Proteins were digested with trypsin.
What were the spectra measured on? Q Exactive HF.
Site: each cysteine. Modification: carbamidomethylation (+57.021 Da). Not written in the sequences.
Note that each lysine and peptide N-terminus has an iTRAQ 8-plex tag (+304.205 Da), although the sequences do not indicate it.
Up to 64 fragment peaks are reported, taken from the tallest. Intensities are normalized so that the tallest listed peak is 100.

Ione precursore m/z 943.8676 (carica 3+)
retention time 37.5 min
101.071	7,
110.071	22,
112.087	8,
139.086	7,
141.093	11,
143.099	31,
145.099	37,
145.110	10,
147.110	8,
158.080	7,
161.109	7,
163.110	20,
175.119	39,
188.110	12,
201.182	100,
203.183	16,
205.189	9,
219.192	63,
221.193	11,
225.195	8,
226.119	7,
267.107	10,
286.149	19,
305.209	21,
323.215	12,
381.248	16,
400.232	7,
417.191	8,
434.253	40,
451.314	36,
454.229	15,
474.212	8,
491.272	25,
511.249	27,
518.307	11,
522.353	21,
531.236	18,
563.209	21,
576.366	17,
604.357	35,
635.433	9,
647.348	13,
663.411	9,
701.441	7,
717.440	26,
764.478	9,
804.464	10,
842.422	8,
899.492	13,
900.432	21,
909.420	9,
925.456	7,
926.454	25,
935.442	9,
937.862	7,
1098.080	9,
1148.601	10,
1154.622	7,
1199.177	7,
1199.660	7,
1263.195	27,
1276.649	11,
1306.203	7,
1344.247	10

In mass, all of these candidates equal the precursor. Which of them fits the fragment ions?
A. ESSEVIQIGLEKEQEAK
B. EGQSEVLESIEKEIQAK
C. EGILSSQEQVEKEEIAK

Candidate C: EGILSSQEQVEKEEIAK. Matches among the b and y ions: 4 for A, 5 for B and 14 for C.

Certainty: high
Fragment annotation: y1 at 451.314 | y2 at 522.353 | y3 at 635.433 | y4 at 764.478 | y6++ at 663.411 | b1 at 434.253 | b2 at 491.272 | b3 at 604.357 | b4 at 717.440 | b5 at 804.464 | b8 at 1148.601 | b9 at 1276.649 | b14++ at 1098.080 | b15++ at 1154.622 | a3 at 576.366 | precursor-H2O+++ at 937.862 | Q immonium at 101.071 | cleaved tag at 305.209